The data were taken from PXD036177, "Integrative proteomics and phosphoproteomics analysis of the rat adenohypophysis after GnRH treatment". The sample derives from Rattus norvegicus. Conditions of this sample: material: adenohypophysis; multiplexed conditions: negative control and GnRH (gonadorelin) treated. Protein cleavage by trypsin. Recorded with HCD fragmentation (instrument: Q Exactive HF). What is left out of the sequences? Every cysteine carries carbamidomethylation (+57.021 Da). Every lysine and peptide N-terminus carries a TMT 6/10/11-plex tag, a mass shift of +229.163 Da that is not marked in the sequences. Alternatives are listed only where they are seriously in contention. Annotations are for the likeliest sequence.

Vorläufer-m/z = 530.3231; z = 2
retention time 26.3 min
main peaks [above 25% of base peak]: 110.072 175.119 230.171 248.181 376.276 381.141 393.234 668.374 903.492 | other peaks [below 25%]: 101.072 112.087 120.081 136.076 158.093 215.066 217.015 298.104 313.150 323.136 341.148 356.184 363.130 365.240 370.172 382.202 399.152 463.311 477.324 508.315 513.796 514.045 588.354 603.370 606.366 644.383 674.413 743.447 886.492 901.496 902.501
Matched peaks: {"y1": 175.119, "b5": 743.447, "y1-NH3": 158.093, "R-NH3 immonium": 112.087, "cleaved tag": 230.171}
Candidates:
1) TLGIEAAR: tentative, 45%
2) TLGLEAAR: tentative, 45%
The sequence fits with Ile and with Leu.
Precursor neutral mass: 1058.632 Da